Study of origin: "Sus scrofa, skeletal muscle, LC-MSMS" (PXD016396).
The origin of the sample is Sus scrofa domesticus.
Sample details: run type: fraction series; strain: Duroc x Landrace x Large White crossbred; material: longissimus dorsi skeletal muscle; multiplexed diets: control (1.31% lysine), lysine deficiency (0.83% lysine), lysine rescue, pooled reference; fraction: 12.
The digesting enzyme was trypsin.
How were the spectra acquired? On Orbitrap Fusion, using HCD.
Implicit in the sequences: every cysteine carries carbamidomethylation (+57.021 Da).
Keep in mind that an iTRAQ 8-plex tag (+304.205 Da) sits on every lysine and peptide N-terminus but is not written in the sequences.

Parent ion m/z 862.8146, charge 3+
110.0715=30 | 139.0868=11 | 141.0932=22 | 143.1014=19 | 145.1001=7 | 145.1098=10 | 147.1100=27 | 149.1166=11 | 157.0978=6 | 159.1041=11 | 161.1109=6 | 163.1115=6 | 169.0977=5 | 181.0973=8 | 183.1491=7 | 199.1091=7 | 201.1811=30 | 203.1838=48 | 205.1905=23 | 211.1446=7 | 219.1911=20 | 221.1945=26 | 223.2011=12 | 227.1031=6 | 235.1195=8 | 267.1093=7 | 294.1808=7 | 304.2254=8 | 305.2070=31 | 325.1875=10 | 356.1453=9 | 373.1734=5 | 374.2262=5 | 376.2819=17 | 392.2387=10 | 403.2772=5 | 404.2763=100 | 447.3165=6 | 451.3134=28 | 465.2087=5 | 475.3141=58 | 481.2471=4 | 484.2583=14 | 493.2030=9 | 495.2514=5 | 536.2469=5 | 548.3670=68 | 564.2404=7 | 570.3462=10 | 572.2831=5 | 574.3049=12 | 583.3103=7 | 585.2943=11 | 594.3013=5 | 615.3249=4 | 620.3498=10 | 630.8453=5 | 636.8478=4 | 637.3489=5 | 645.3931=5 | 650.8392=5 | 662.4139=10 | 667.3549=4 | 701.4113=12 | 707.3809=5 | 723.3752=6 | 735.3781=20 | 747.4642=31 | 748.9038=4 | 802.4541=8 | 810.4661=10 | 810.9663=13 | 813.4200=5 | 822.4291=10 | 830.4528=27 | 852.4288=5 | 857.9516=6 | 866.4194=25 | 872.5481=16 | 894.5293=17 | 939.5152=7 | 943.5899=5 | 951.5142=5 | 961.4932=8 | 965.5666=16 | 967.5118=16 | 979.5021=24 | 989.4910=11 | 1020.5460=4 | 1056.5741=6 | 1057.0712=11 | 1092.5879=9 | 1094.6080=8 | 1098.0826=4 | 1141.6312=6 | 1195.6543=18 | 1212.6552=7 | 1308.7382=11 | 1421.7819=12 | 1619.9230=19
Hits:
1. VAPEEHPTLLTEAPLNPK, carrying a sodium ion in place of a proton (+21.982 Da) at an undetermined site (confidence 90%)
Annotation:
110.07: imm. H
325.19: internal PLN
356.15: internal PEE
376.28: a1+
404.28: b1+
447.32: a2+
451.31: y1+
465.21: internal EHPT
475.31: b2+
484.26: b6++
493.20: internal PEEH
548.37: y2+
574.30: b8-H2O++
583.31: b8++
630.85: b9-H2O++
662.41: y3+
701.41: b4+
802.45: a5+
810.47: y12++
810.97: y12++ isotope
813.42: b12-H2O++
822.43: b12++
830.45: b5+
857.95: b13++
872.55: y5+
939.52: a6+
943.59: y6+
967.51: b6+
1094.61: y7+
1195.65: y8+
1308.74: y9+
1619.92: y12+